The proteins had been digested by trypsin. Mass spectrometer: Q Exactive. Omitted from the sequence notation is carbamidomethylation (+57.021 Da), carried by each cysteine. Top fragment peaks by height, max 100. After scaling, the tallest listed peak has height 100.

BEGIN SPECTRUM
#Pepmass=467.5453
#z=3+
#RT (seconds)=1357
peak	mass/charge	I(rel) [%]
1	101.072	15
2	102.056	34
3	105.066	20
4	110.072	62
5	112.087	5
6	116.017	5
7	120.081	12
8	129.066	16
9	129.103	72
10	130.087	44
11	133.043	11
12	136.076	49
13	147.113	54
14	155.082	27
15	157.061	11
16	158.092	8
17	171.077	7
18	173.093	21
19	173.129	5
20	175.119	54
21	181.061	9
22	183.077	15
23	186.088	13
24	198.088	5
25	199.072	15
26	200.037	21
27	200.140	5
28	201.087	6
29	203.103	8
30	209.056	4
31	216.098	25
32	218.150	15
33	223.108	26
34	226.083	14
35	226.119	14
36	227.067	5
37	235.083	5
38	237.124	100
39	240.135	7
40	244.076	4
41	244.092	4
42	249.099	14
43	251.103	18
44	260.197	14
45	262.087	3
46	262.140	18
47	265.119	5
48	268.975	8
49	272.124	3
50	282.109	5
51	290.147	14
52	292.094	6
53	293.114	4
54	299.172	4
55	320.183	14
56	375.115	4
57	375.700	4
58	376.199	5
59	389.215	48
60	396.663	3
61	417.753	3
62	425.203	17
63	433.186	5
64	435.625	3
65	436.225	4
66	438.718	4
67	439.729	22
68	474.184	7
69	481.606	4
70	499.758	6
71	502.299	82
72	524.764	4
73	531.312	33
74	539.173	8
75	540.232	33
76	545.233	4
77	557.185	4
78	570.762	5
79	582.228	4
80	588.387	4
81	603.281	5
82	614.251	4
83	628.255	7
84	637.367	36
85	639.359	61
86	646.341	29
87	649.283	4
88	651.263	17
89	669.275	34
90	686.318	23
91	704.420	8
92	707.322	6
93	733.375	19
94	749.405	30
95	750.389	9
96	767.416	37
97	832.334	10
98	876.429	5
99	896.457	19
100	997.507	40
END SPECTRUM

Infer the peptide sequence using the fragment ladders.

At charge 3+, a precursor m/z of 467.5453 gives a neutral mass of 1399.614 Da.

y series read C-terminus first; origin at water plus a proton (19.018):
y1 175.119: +156.101 = R
y2 290.147: +115.028 = D
y3 389.215: +99.068 = V
y4 502.299: +113.084 = L/I
y5 639.359: +137.060 = H
y6 767.416: +128.057 = Q
y7 896.457: +129.041 = E
y8 997.507: +101.050 = T
Remaining mass between the last y ion and MH+: 403.11 = a gap that this step does not resolve

So far the sequence reads [gap 403.11]TEQHLVDR, with masses in place of the unread parts. L = Leu or Ile.

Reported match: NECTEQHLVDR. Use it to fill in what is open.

403.11 = NEC[+57.0215] (calculated 403.116)
Its calculated mass is 1399.615 Da, and the precursor gives 1399.614.

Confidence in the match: 99%
Peak identities:
ion	m/z
y4	502.299
Imm-H	110.072
y5	639.359
y1	175.119
y3	389.215
y8	997.507
y6	767.416
Imm-E	102.056
y6-H2O	749.405
a2	216.098
y7-H2O++	439.729
y7	896.457
Imm-Q	101.072
b2-H2O	226.083
y5++	320.183
y2	290.147
Imm-C(cam)	133.043
y6-NH3	750.389
y1-NH3	158.092
b2-NH3	227.067
y9-NH3++	570.762
Imm-R-NH3	112.087
b2	244.092
y6-NH3++	375.700